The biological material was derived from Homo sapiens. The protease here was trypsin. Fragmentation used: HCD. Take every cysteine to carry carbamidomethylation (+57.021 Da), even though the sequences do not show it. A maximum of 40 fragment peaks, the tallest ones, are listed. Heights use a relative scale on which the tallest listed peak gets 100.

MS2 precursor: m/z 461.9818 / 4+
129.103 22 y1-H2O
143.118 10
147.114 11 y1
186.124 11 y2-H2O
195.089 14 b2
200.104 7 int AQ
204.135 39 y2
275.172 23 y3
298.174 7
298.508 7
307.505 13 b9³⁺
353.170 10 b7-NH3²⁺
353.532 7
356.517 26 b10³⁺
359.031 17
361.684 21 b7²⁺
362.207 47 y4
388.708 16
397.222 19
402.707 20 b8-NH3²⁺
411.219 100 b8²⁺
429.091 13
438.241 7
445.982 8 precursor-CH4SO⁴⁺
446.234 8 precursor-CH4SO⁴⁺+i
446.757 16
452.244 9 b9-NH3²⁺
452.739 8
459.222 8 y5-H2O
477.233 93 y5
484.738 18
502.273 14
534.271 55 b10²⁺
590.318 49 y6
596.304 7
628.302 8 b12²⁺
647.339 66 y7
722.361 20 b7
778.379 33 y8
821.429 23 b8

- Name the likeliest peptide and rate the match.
  GHKAEAQVVM(ox)MGLDSAGK (very strong)

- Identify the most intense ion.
  The ion observed at m/z 411.219 is b8²⁺. It represents the first 8 residues (GHKAEAQV), charge 2+.